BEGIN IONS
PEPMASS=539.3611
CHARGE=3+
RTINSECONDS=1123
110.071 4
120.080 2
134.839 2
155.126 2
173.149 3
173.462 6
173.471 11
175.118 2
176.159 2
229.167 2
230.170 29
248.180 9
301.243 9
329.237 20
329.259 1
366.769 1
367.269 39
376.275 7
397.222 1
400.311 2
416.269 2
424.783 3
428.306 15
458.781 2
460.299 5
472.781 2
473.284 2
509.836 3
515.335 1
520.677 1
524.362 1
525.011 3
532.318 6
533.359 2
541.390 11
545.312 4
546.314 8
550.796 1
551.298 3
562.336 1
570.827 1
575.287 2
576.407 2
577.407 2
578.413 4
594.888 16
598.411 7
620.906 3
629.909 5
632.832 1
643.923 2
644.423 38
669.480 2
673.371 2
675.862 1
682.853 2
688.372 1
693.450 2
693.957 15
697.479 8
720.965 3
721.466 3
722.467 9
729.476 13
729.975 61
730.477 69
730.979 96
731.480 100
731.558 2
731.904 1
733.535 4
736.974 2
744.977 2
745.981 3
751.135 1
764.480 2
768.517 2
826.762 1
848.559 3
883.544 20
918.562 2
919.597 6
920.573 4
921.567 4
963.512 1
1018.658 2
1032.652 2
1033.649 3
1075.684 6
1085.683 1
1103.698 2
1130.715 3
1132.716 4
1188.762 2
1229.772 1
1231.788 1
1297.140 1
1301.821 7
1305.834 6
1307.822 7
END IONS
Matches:
1) [TMT6plex]-VVLGVADK[TMT6plex]K[TMT6plex] 99%
Molecular formula: C66[13C]12H137N14[15N]3O18
Theoretical neutral mass: 1615.0641 Da
Precursor error: -1.6 ppm
Share of listed intensity explained: 32%
Cleavages seen: 8 of 8
Protein's organism: Chaetomium thermophilum
Observed mass: 1615.061 Da
What each peak is: intact tag = 230.17, a1 = 301.24, b1 = 329.24, y2++ = 367.27, y1 = 376.28, a2 = 400.31, y3-NH3++ = 416.27, y3++ = 424.78, b2 = 428.31, y4++ = 460.30, y5++ = 509.84, p-H2O+++ = 533.36, b3 = 541.39, y7++ = 594.89, b4 = 598.41, b8++ = 620.91, y8++ = 644.42, a5 = 669.48, b5 = 697.48, y2 = 733.54, b6 = 768.52, y3 = 848.56, b7 = 883.54, y4 = 919.60, y5 = 1018.66, y6 = 1075.68, y7 = 1188.76

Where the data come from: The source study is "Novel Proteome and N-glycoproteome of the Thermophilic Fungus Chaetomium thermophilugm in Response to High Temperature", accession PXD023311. The biological material was derived from Thermochaetoides thermophila. Conditions of this sample: strain: CGMCC 3.17990; material: mycelium; medium: CCM medium; time: 3 days growth; temperature: 30, 50 and 55 °C mixed in one TMT set; fraction: 4. The protease here was trypsin. Instrument: Q Exactive Plus; fragmentation: HCD.